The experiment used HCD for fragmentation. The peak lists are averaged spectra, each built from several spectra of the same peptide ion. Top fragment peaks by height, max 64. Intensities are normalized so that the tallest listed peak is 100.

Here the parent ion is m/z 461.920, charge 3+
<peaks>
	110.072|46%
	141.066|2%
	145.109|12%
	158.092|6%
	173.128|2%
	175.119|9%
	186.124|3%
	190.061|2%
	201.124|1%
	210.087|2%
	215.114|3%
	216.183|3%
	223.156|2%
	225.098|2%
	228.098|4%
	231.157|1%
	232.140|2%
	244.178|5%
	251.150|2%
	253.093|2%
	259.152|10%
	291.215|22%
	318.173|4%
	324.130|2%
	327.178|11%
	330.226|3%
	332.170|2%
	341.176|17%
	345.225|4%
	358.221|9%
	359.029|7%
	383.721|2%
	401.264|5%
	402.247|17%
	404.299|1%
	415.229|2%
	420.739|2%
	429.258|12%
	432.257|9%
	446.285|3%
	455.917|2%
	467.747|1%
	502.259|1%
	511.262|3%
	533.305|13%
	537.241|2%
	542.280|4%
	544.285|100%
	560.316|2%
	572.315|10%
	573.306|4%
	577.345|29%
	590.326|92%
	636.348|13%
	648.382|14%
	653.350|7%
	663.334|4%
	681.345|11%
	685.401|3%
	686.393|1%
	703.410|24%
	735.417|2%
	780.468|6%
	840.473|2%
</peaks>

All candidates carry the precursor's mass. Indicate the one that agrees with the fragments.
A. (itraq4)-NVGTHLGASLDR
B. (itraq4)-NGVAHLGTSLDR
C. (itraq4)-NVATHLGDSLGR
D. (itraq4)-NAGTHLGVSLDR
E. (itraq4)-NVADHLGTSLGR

Choice E, (itraq4)-NVADHLGTSLGR. A count of matched b and y ions gives 7 for A, 3 for B, 8 for C, 2 for D and 15 for E.

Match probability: 0.99
Fragment matches: y1+ at 175.119 | y2+ at 232.140 | y3+ at 345.225 | y4+ at 432.257 | y5+ at 533.305 | y6+ at 590.326 | y7+ at 703.410 | y8+ at 840.473 | y8++ at 420.739 | b1+ at 259.152 | b2+ at 358.221 | b3+ at 429.258 | b4+ at 544.285 | b5+ at 681.345 | b5++ at 341.176 | y1-NH3+ at 158.092 | y2-NH3+ at 215.114 | y4-NH3+ at 415.229 | y6-H2O+ at 572.315 | y7-H2O+ at 685.401 | b5-H2O+ at 663.334 | b5-H2O++ at 332.170 | b8-H2O++ at 467.747 | b9-H2O++ at 511.262 | a1+ at 231.157 | a2+ at 330.226 | a3+ at 401.264 | a5+ at 653.350 | prec-H2O+++ at 455.917 | int. SL-CO at 173.128 | int. SL at 201.124 | int. HL-CO at 223.156 | int. DH-CO at 225.098 | int. HL at 251.150 | int. DH at 253.093 | int. ADH at 324.130 | imm. H at 110.072 | whole tag at 145.109 | y7-H2O+ M+1 at 686.393